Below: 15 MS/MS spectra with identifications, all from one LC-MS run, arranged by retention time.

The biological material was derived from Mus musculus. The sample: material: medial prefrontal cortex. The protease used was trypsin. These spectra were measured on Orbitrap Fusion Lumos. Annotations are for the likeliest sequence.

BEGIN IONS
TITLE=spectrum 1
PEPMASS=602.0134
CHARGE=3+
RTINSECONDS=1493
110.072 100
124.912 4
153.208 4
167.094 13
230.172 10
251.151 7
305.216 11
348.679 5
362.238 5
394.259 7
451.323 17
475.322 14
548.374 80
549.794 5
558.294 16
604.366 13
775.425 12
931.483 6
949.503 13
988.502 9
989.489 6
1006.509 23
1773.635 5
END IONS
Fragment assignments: 451.323 (y1) | 548.374 (y2) | 362.238 (b1) | 475.322 (b2) | 604.366 (b3) | 775.425 (b5) | 949.503 (b7) | 1006.509 (b8) | 931.483 (b7-H2O) | 988.502 (b8-H2O) | 989.489 (b8-NH3) | 251.151 (HL internal) | 110.072 (imm H) | 305.216 (intact tag)
Best match: (+304.21)-GIEGNSSGHLPK(+304.21) (confident, 99%)
Calculated monoisotopic mass: 1803.0136 Da | Matched intensity: 82% | Backbone bonds with an ion: 8 of 11 | Protein match: Zinc finger C2HC domain-containing protein 1A (Zc2hc1a, Q8BJH1) | Organism: Mus musculus | Residues whose order the peaks leave open: G4-N5, H9-L10

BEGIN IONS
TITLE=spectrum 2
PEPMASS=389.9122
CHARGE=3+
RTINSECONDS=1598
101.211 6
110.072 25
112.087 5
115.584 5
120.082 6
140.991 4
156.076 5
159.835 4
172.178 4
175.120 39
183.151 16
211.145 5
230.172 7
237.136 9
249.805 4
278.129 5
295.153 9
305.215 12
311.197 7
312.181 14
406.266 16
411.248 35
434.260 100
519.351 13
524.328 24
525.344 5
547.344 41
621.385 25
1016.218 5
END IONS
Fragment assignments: 175.120 (y1) | 312.181 (y2) | 411.248 (y3) | 524.328 (y4) | 621.385 (y5) | 311.197 (y5 2+) | 434.260 (b1) | 547.344 (b2) | 295.153 (y2-NH3) | 406.266 (a1) | 519.351 (a2) | 183.151 (IP-CO internal) | 211.145 (IP internal) | 237.136 (VH internal) | 110.072 (imm H) | 112.087 (imm R-NH3) | 305.215 (intact tag)
Best match: (+304.21)-EIPIVHR (fairly confident, 95%)
Calculated monoisotopic mass: 1166.7096 Da | Matched intensity: 87% | Backbone bonds with an ion: 6 of 6 | Protein match: Signal peptidase complex catalytic subunit SEC11A (Sec11a, Q9R0P6) | Organism: Mus musculus | Residues whose order the peaks leave open: none

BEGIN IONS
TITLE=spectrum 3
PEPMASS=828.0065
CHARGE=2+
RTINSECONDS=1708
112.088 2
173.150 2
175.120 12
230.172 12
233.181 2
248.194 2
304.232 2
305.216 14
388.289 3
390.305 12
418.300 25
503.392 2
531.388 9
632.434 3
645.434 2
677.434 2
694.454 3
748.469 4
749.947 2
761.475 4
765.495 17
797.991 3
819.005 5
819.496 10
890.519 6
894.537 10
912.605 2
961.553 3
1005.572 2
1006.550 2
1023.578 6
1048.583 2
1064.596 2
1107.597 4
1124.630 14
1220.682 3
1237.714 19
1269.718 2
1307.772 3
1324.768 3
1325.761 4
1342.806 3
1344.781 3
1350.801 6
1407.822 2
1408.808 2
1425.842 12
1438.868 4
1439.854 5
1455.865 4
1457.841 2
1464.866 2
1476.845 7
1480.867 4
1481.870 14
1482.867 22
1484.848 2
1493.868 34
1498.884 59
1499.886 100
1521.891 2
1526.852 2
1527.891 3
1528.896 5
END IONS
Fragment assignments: 175.120 (y1) | 694.454 (y3) | 765.495 (y4) | 894.537 (y5) | 1023.578 (y6) | 1124.630 (y7) | 1237.714 (y8) | 418.300 (b1) | 531.388 (b2) | 632.434 (b3) | 761.475 (b4) | 890.519 (b5) | 961.553 (b6) | 1048.583 (b7) | 677.434 (y3-NH3) | 748.469 (y4-NH3) | 1005.572 (y6-H2O) | 1006.550 (y6-NH3) | 1107.597 (y7-NH3) | 1220.682 (y8-NH3) | 390.305 (a1) | 503.392 (a2) | 819.005 (p-H2O 2+) | 819.496 (p-NH3 2+) | 112.088 (imm R-NH3) | 305.216 (intact tag)
Best match: (+304.21)-LITEEASK(+304.21)R (confident, 99%)
Calculated monoisotopic mass: 1653.9911 Da | Matched intensity: 36% | Backbone bonds with an ion: 8 of 8 | Protein match: Isocitrate dehydrogenase [NAD] subunit alpha, mitochondrial (Idh3a, Q9D6R2) | Organism: Mus musculus | Residues whose order the peaks leave open: none

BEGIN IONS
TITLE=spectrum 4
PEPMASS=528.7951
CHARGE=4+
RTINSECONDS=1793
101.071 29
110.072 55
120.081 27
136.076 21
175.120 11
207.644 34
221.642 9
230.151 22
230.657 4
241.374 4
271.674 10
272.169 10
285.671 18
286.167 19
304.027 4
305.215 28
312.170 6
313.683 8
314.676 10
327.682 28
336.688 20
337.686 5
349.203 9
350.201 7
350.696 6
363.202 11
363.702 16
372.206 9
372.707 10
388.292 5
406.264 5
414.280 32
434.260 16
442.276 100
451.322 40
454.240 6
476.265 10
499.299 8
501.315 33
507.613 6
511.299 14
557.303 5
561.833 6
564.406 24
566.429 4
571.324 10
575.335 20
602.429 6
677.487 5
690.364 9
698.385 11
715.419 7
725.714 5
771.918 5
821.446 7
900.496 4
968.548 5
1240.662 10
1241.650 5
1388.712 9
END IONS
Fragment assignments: 175.120 (y1) | 476.265 (y4) | 575.335 (y5) | 690.364 (y6) | 561.833 (y7 2+) | 698.385 (y10 2+) | 771.918 (y11 2+) | 442.276 (b1) | 221.642 (b1 2+) | 285.671 (b2 2+) | 312.170 (y3-NH3) | 350.201 (b3-H2O 2+) | 350.696 (b3-NH3 2+) | 414.280 (a1) | 101.071 (imm Q) | 110.072 (imm H) | 120.081 (imm F) | 305.215 (intact tag)
Best match: (+304.21)-HQFGTDK(+304.21)DVFGPR (confident, 99%)
Calculated monoisotopic mass: 2111.1409 Da | Matched intensity: 44% | Backbone bonds with an ion: 8 of 12 | Protein match: SR-related and CTD-associated factor 4 (Scaf4, Q7TSH6) | Organism: Mus musculus | Residues whose order the peaks leave open: G4-D6, F10-P12

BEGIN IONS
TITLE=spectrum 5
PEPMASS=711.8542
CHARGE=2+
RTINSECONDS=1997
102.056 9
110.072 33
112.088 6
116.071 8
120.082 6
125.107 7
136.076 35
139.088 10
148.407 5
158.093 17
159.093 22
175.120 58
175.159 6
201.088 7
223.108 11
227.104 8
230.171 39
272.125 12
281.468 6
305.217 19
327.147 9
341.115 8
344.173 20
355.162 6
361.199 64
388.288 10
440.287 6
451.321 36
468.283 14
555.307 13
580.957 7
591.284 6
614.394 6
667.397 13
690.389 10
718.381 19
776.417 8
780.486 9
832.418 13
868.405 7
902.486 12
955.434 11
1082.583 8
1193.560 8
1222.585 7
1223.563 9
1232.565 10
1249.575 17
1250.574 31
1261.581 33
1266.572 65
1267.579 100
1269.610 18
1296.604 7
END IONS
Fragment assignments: 175.120 (y1) | 361.199 (y2) | 591.284 (y4) | 868.405 (y6) | 955.434 (y7) | 468.283 (b1) | 555.307 (b2) | 718.381 (b3) | 832.418 (b4) | 158.093 (y1-NH3) | 344.173 (y2-NH3) | 440.287 (a1) | 690.389 (a3) | 102.056 (imm E) | 112.088 (imm R-NH3) | 136.076 (imm Y) | 159.093 (imm W) | 305.217 (intact tag)
Best match: (+304.21)-YSYNTEWR (confident, 99%)
Calculated monoisotopic mass: 1421.6900 Da | Matched intensity: 37% | Backbone bonds with an ion: 6 of 7 | Protein match: Transmembrane protein 43 (Tmem43, Q9DBS1) | Organism: Mus musculus | Residues whose order the peaks leave open: T5-E6

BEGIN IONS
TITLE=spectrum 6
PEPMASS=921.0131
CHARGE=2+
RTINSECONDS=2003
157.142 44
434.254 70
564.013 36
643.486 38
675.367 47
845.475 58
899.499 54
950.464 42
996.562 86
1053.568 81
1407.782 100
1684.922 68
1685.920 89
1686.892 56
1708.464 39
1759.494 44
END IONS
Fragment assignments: 899.499 (y9) | 996.562 (y10) | 1053.568 (y11) | 1407.782 (y15) | 434.254 (b1) | 675.367 (b4) | 845.475 (b6)
Best match: (+304.21)-EGPSLGPPPAASTLSR (fairly confident, 90%)
Calculated monoisotopic mass: 1840.0015 Da | Matched intensity: 52% | Backbone bonds with an ion: 5 of 15 | Protein match: E3 ubiquitin-protein ligase BRE1B (Rnf40, Q3U319) | Organism: Mus musculus | Residues whose order the peaks leave open: G2-S4, P8-R16

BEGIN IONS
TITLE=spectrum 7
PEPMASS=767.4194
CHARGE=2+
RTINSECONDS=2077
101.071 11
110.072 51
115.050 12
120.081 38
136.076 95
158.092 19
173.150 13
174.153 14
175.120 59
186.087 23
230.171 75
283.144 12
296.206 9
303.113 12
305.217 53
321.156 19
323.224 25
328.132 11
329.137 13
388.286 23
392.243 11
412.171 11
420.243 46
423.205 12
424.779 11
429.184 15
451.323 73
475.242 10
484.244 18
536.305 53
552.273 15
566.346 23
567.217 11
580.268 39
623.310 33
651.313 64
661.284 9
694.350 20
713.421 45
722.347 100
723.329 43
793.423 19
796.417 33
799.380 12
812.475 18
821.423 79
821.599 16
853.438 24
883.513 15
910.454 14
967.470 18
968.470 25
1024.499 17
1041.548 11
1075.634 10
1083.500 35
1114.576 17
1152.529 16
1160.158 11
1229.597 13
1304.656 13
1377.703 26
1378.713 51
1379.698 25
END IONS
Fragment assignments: 451.323 (y1) | 566.346 (y2) | 713.421 (y3) | 812.475 (y4) | 883.513 (y5) | 1114.576 (y7) | 420.243 (b1) | 580.268 (b2) | 651.313 (b3) | 722.347 (b4) | 821.423 (b5) | 968.470 (b6) | 1083.500 (b7) | 392.243 (a1) | 552.273 (a2) | 623.310 (a3) | 694.350 (a4) | 793.423 (a5) | 303.113 (C(+57.02)AA internal) | 120.081 (imm F)
Best match: (+304.21)-DC(+57.02)AAVFDK(+304.21) (confident, 99%)
Calculated monoisotopic mass: 1532.8154 Da | Matched intensity: 41% | Backbone bonds with an ion: 7 of 7 | Protein match: BTB/POZ domain-containing protein 17 (Btbd17, Q9DB72) | Organism: Mus musculus | Residues whose order the peaks leave open: none

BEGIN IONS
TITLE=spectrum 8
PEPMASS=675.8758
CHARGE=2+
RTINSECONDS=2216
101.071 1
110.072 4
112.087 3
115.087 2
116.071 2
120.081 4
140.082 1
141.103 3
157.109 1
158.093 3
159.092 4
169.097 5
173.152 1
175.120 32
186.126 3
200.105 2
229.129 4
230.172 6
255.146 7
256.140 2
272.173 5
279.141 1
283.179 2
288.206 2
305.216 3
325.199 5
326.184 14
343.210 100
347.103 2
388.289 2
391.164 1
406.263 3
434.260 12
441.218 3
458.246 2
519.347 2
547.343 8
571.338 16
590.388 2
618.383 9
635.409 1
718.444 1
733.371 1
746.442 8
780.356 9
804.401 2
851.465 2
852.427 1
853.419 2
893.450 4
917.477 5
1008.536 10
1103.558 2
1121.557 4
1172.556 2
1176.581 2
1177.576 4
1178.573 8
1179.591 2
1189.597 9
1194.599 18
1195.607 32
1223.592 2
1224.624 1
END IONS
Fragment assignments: 175.120 (y1) | 343.210 (y3) | 733.371 (y6) | 804.401 (y7) | 434.260 (b1) | 547.343 (b2) | 618.383 (b3) | 746.442 (b4) | 1008.536 (b6) | 157.109 (y1-H2O) | 158.093 (y1-NH3) | 229.129 (y2-NH3) | 325.199 (y3-H2O) | 326.184 (y3-NH3) | 406.263 (a1) | 519.347 (a2) | 590.388 (a3) | 718.444 (a4) | 141.103 (PA-CO internal) | 169.097 (PA internal) | 200.105 (AQ internal) | 391.164 (QFD internal) | 101.071 (imm Q) | 112.087 (imm R-NH3) | 120.081 (imm F) | 305.216 (intact tag)
Best match: (+304.21)-ELAQFDPAR (confident, 99%)
Calculated monoisotopic mass: 1349.7264 Da | Matched intensity: 57% | Backbone bonds with an ion: 6 of 8 | Protein match: Immunoglobulin-like domain-containing receptor 2 (Ildr2, B5TVM2) | Organism: Mus musculus | Residues whose order the peaks leave open: F5-D6, P7-A8

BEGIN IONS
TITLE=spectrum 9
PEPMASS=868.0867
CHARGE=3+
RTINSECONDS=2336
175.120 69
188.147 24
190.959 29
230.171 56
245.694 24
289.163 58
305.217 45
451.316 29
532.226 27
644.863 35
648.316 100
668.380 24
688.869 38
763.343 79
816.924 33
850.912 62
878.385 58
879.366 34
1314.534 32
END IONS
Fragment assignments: 175.120 (y1) | 289.163 (y2) | 648.316 (y5) | 763.343 (y6) | 1314.534 (y11) | 644.863 (b5 2+) | 532.226 (y4-NH3) | 305.217 (intact tag)
Best match: (+304.21)-K(+304.21)SYWDSAYDDDVMENR (fairly confident, 90%)
Calculated monoisotopic mass: 2601.2303 Da | Matched intensity: 52% | Backbone bonds with an ion: 5 of 15 | Protein match: Sorting nexin-17 (Snx17, Q8BVL3) | Organism: Mus musculus | Residues whose order the peaks leave open: K1-D5, S6-D10, V12-E14

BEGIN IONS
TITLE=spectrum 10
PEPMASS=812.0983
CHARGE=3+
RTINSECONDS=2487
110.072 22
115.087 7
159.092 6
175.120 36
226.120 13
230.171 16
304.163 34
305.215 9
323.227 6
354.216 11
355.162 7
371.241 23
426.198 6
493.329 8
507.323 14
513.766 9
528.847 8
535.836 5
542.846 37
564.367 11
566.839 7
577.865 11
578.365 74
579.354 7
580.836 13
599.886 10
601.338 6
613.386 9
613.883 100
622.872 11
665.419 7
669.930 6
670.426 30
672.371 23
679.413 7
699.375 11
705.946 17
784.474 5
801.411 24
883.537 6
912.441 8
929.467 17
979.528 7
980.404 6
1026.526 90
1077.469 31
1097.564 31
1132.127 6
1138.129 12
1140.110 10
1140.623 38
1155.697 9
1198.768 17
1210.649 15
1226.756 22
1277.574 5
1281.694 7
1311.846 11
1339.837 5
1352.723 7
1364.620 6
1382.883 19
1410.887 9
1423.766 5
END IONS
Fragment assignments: 175.120 (y1) | 304.163 (y2) | 1077.469 (y9) | 1277.574 (y11) | 1364.620 (y12) | 535.836 (b3 2+) | 579.354 (b4 2+) | 622.872 (b5 2+) | 679.413 (b6 2+) | 159.092 (imm W) | 305.215 (intact tag)
Best match: (+304.21)-K(+304.21)FWSSLPSTVC(+57.02)NDER (fairly confident, 90%)
Calculated monoisotopic mass: 2433.2608 Da | Matched intensity: 15% | Backbone bonds with an ion: 6 of 14 | Protein match: Glypican-4 (Gpc4, P51655) | Organism: Mus musculus | Residues whose order the peaks leave open: K1-W3, P7-D13

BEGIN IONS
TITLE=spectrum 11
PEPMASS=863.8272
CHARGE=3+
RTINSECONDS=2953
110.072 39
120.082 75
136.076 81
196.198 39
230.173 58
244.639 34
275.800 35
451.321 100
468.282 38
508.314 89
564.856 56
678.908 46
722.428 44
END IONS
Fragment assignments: 451.321 (y1) | 468.282 (b1) | 508.314 (b3 2+) | 564.856 (b4 2+) | 678.908 (b6 2+) | 722.428 (b7 2+) | 120.082 (imm F) | 136.076 (imm Y)
Best match: (+304.21)-YK(+304.21)DIIDSFYQEQK(+304.21) (fairly confident, 90%)
Calculated monoisotopic mass: 2588.4308 Da | Matched intensity: 72% | Backbone bonds with an ion: 6 of 12 | Protein match: Long-chain-fatty-acid--CoA ligase ACSBG1 (Acsbg1, Q99PU5) | Organism: Mus musculus | Residues whose order the peaks leave open: K2-D3, I5-D6, F8-Q12

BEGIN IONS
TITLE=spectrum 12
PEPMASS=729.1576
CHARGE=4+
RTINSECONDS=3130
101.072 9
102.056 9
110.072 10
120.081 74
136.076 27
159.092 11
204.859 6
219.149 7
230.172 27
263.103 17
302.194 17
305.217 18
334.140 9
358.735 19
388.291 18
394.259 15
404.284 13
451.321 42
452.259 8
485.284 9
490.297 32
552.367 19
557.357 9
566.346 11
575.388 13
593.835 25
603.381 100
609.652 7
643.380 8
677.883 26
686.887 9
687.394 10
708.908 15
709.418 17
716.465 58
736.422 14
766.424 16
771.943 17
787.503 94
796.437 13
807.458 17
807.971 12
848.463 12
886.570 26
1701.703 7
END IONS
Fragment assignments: 451.321 (y1) | 552.367 (y2) | 557.357 (y4 2+) | 708.908 (y7 2+) | 766.424 (y8 2+) | 490.297 (b2) | 603.381 (b3) | 716.465 (b4) | 787.503 (b5) | 886.570 (b6) | 575.388 (a3) | 263.103 (FD internal) | 334.140 (FDA internal) | 736.422 (TSDK(+304.21) internal) | 101.072 (imm Q) | 102.056 (imm E) | 120.081 (imm F) | 136.076 (imm Y) | 305.217 (intact tag)
Best match: (+304.21)-QGLLAVFDAYDTSDK(+304.21)ETK(+304.21) (confident, 99%)
Calculated monoisotopic mass: 2912.5953 Da | Matched intensity: 63% | Backbone bonds with an ion: 10 of 17 | Protein match: Laminin subunit alpha-1 (Lama1, P19137) | Organism: Mus musculus | Residues whose order the peaks leave open: Q1-G2, F7-Y10, T12-D14, K15-E16

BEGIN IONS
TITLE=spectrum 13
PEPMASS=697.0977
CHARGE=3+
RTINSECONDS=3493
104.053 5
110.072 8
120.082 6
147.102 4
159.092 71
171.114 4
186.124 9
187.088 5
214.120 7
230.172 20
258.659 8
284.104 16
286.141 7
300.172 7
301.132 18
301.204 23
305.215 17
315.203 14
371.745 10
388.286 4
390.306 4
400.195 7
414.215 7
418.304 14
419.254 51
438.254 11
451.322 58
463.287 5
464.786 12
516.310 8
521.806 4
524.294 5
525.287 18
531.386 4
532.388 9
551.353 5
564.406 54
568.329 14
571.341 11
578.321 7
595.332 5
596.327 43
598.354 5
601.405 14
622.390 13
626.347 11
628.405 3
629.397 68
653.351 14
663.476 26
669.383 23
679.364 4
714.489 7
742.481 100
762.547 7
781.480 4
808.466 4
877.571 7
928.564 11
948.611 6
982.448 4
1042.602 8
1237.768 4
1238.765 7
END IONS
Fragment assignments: 451.322 (y1) | 564.406 (y2) | 663.476 (y3) | 762.547 (y4) | 877.571 (y5) | 948.611 (y6) | 419.254 (b1) | 516.310 (b2) | 629.397 (b3) | 742.481 (b4) | 928.564 (b5) | 1042.602 (b6) | 601.405 (a3) | 714.489 (a4) | 171.114 (VA internal) | 186.124 (NV-CO internal) | 214.120 (NV internal) | 286.141 (VAD internal) | 300.172 (LW internal) | 301.132 (WN internal) | 414.215 (LWN internal) | 159.092 (imm W) | 305.215 (intact tag)
Best match: (+304.21)-NPILWNVADVVIK(+304.21) (confident, 99%)
Calculated monoisotopic mass: 2088.2592 Da | Matched intensity: 59% | Backbone bonds with an ion: 12 of 12 | Protein match: Dolichyl-diphosphooligosaccharide--protein glycosyltransferase subunit 2 (Rpn2, Q9DBG6) | Organism: Mus musculus | Residues whose order the peaks leave open: none

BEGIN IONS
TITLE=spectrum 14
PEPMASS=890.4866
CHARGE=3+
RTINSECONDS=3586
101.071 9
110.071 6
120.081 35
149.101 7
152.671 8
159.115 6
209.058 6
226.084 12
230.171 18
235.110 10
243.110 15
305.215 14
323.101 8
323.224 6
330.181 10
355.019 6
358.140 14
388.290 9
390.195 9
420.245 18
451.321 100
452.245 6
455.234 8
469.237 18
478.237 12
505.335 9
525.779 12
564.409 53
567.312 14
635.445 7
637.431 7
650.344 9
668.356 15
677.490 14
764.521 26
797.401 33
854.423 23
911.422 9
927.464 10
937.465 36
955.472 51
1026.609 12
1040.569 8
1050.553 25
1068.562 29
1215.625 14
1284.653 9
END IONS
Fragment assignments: 451.321 (y1) | 564.409 (y2) | 677.490 (y3) | 764.521 (y4) | 1026.609 (y6) | 420.245 (b1) | 567.312 (b2) | 668.356 (b3) | 797.401 (b4) | 854.423 (b5) | 955.472 (b6) | 1068.562 (b7) | 1215.625 (b8) | 650.344 (b3-H2O) | 937.465 (b6-H2O) | 1050.553 (b7-H2O) | 1284.653 (b9-H2O) | 235.110 (FS internal) | 243.110 (NQ internal) | 358.140 (NQD internal) | 101.071 (imm Q) | 120.081 (imm F) | 305.215 (intact tag)
Best match: (+304.21)-DFTEGTLFSVNQDFSLIK(+304.21) (confident, 99%)
Calculated monoisotopic mass: 2668.4245 Da | Matched intensity: 73% | Backbone bonds with an ion: 13 of 17 | Protein match: Cullin-5 (Cul5, Q9D5V5) | Organism: Mus musculus | Residues whose order the peaks leave open: S9-Q12, D13-F14

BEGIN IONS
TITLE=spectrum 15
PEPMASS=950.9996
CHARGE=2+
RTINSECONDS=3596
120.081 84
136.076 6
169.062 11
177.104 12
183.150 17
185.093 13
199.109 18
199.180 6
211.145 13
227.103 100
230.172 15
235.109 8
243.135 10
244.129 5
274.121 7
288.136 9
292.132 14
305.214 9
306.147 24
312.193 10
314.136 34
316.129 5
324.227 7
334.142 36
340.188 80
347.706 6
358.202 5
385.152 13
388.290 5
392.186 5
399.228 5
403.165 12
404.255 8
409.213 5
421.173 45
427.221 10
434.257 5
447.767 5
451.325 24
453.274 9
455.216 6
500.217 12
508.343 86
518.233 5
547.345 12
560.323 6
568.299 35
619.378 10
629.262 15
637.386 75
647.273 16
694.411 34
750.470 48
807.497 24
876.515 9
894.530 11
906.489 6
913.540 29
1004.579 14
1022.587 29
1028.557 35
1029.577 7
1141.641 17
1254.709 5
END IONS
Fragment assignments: 451.325 (y1) | 508.343 (y2) | 637.386 (y3) | 750.470 (y4) | 913.540 (y5) | 1028.557 (y6) | 1141.641 (y7) | 1254.709 (y8) | 334.142 (b3) | 421.173 (b4) | 518.233 (b5) | 647.273 (b6) | 619.378 (y3-H2O) | 169.062 (b2-H2O) | 316.129 (b3-H2O) | 403.165 (b4-H2O) | 500.217 (b5-H2O) | 629.262 (b6-H2O) | 306.147 (a3) | 185.093 (SP internal) | 199.109 (PE-CO internal) | 227.103 (PE internal) | 235.109 (FS internal) | 243.135 (EL internal) | 274.121 (GFS-H2O internal) | 292.132 (GFS internal) | 314.136 (SPE internal) | 340.188 (PEL internal) | 392.186 (IDY internal) | 427.221 (SPEL internal) | 453.274 (PELI internal) | 568.299 (PELID internal) | 120.081 (imm F) | 136.076 (imm Y) | 305.214 (intact tag)
Best match: (+42.01)-SGFSPELIDYLEGK(+304.21) (confident, 99%)
Calculated monoisotopic mass: 1899.9791 Da | Matched intensity: 75% | Backbone bonds with an ion: 11 of 13 | Protein match: General transcription factor IIIC, polypeptide 3 (Gtf3c3, Q3TMP1) | Organism: Mus musculus | Residues whose order the peaks leave open: S1-F3